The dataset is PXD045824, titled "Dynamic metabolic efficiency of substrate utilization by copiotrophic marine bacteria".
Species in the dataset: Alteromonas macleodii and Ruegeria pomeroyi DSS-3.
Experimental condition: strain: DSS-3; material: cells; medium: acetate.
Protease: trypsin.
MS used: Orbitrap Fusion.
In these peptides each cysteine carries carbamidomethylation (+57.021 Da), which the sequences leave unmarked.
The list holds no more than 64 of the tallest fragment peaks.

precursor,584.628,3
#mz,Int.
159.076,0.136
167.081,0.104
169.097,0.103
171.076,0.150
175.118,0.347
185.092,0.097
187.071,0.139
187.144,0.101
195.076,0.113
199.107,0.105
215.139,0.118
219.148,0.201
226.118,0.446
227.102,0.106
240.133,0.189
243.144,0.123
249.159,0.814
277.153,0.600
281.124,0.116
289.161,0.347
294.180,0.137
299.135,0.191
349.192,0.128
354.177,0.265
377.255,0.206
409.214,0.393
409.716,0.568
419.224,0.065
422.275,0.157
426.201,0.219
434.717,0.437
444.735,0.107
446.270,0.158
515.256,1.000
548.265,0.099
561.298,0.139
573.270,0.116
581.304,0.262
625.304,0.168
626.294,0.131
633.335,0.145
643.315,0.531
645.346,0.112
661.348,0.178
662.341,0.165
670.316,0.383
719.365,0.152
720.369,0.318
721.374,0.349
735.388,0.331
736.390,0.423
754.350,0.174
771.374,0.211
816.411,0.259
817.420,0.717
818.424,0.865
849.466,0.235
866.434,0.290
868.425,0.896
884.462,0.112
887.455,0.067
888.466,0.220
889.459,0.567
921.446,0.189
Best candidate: EGFEKPPVPQQPENR (confidence 99%)
Formula: C77H118N22O25; Theoretical neutral mass: 1750.8638 Da; Intensity explained: 37%; Bond coverage: 9 of 14; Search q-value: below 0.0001; Protein's organism: Ruegeria pomeroyi; Order taken from the database: E1-G2, F3-E4, P6-V8, P12-E13
Annotation: 159.076 = a2, 175.118 = y1, 187.071 = b2, 289.161 = y2, 294.180 = internal PPV, 354.177 = internal PQQ, 422.275 = internal KPPV, 426.201 = y7-NH3^2, 434.717 = y7^2, 515.256 = y4, 573.270 = b5-H2O, 581.304 = y10^2, 625.304 = y5-H2O, 626.294 = y5-NH3, 643.315 = y5, 645.346 = y11^2, 670.316 = b6-H2O, 754.350 = y6-NH3, 771.374 = y6, 866.434 = b8-H2O, 868.425 = y7